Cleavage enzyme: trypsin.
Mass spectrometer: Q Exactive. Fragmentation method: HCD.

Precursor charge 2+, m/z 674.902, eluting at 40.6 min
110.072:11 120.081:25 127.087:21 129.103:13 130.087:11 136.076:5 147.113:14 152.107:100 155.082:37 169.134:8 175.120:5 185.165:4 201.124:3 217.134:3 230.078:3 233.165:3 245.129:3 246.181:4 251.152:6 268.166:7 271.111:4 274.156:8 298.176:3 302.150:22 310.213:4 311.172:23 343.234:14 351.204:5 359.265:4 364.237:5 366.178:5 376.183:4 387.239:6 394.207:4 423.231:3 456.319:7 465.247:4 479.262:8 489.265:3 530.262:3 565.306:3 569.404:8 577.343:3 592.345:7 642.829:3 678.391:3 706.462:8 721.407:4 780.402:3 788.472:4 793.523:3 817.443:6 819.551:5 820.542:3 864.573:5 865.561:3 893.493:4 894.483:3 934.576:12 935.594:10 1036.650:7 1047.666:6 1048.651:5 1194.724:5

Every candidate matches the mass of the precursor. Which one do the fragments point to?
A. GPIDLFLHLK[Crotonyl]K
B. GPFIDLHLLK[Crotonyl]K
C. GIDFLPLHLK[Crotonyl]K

Candidate B.

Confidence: 99%
Marked peaks:
ion	m/z
b2	155.082
imm F	120.081
b3	302.150
a2	127.087
y2	343.234
y1	147.113
y1-H2O	129.103
y7	934.576
imm H	110.072
y1-NH3	130.087
y5	706.462
internal IDLH	479.262
y4	569.404
a3	274.156
y3	456.319
y8	1047.666
internal LH	251.152
internal DLH	366.178
y6	819.551
y9	1194.724
internal LHL	364.237
b8	893.493
internal LK[Crotonyl]	310.213
internal PF	245.129
internal PF-CO	217.134
b5	530.262
b7	780.402